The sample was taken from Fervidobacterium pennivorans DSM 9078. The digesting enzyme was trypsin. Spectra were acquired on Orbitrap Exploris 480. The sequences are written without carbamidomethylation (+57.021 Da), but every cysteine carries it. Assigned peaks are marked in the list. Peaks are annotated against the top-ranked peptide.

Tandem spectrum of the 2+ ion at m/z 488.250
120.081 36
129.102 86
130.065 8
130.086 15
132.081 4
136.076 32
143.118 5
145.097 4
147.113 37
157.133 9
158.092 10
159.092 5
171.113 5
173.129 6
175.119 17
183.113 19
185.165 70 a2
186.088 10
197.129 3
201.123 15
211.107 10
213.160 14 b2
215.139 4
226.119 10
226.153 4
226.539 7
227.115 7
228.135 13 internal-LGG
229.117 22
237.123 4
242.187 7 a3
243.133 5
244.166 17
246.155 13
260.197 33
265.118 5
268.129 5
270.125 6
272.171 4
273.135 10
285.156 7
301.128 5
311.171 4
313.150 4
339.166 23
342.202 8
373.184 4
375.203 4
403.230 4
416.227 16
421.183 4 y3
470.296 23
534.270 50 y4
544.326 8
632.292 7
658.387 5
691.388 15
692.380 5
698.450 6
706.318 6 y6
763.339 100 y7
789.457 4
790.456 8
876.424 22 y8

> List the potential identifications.
VLGGDIRDM
Confidence: very high
Also possible: none close

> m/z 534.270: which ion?
m/z 534.270, ion y4, the last 4 residues (IRDM), charge 1+.

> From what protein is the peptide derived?
Flagellin (Ferpe_1847, H9UEF4), residues 132 to 140.

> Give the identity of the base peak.
The signal at m/z 763.339 corresponds to y7, namely the last 7 residues (GGDIRDM), charge 1+.

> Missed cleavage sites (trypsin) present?
The number of missed sites is 1: after R7.